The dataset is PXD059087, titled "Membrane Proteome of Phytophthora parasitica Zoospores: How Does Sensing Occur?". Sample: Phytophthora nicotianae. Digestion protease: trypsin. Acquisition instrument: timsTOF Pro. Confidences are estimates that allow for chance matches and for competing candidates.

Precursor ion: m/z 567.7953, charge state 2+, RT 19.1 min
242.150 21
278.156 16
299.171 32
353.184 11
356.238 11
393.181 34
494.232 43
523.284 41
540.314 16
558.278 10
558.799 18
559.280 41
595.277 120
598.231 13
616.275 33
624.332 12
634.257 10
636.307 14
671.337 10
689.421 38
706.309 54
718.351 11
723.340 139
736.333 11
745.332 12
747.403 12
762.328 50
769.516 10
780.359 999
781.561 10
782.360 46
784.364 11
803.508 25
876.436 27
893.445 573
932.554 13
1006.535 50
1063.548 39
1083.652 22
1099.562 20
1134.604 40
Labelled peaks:
- 780.36: y7+
- 893.45: y8+
- 723.34: y6+
- 595.28: y5+
- 706.31: y6-NH3+
- 1006.54: y9+
- 494.23: y4+
- 523.28: b6-NH3+
- 559.28: precursor-NH3++
- 1063.55: y10+
- 393.18: y3+
- 299.17: LGQ internal
- 242.15: b3+
- 558.80: precursor-H2O++
- 540.31: b6+
- 278.16: y2+
- 624.33: b7-NH3+
Leading candidate: AGLLGQTTDMK
Assignment confidence: high
Other contenders: none
Modified residues: none
Chemical formula: C47H83N13O17S
Calculated monoisotopic mass: 1133.5751 Da
Bond coverage: 9 of 10
Observed mass: 1133.576 Da
Order taken from the database: M10-K11